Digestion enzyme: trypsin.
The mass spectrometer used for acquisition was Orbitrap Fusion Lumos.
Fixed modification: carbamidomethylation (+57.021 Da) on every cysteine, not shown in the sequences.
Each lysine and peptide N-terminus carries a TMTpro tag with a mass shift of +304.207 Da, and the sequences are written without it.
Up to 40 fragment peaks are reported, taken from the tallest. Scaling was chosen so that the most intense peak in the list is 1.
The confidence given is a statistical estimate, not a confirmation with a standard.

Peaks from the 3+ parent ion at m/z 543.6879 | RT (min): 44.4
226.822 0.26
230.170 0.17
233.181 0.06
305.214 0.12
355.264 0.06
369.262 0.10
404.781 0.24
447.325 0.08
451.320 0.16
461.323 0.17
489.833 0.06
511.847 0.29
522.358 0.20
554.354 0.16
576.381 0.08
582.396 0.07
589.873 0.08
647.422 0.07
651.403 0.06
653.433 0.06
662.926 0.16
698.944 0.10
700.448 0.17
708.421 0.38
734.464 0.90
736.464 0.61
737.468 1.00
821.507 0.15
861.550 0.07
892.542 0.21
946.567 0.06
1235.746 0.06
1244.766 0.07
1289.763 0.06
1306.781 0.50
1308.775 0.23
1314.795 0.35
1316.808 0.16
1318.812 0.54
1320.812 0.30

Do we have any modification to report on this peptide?
Nope.

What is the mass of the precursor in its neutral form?
It comes to 1628.042 Da, via (m/z − 1.00728) × 3.

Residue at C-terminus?
Lysine, K.

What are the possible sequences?
KAIGEAK
Confidence: confident
Runners-up: none

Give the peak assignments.
708.421 y4
404.781 b2++
892.542 y6
522.358 y2
461.323 b3++
451.320 y1
554.354 b5++
821.507 y5
305.214 cleaved tag
369.262 b1++
589.873 b6++
489.833 b4++
651.403 y3

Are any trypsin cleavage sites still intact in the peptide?
missed=1; after K1.

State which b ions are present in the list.
b1, b2, b3, b4, b5 and b6.

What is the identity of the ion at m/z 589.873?
m/z 589.873: b6++, the first 6 residues (KAIGEA), charge 2+.

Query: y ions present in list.
y1, y2, y3, y4, y5 and y6.